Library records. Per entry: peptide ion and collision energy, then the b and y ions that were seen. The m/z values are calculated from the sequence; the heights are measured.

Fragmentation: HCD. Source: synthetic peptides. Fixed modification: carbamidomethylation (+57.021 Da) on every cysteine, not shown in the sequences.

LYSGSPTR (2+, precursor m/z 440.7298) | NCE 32
175.119	40 (y1)
277.155	70 (b2)
364.187	20 (b3)
373.219	60 (y3)
460.251	30 (y4)
517.273	130 (y5)
604.305	1000 (y6)
767.368	220 (y7)

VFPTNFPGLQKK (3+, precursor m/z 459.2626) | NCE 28
147.113	40 (y1)
247.144	150 (b2)
275.208	20 (y2)
335.716	30 (y6(2+))
403.266	20 (y3)
409.250	10 (y7(2+))
466.272	30 (y8(2+))
516.350	20 (y4)
516.795	110 (y9(2+))
565.322	1000 (y10(2+))
573.372	50 (y5)
638.856	70 (y11(2+))
670.425	280 (y6)
817.493	60 (y7)
931.536	110 (y8)
1032.584	80 (y9)

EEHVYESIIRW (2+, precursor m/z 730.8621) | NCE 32
205.097	90 (y1)
361.198	50 (y2)
394.167	10 (b6(2+))
396.151	530 (b3)
474.282	40 (y3)
495.220	130 (b4)
587.366	30 (y4)
601.819	210 (y9(2+))
628.817	60 (b10(2+))
658.283	30 (b5)
666.341	20 (y10(2+))
674.398	190 (y5)
787.326	20 (b6)
803.441	220 (y6)
874.358	10 (b7)
966.504	1000 (y7)
1065.573	460 (y8)
1202.632	60 (y9)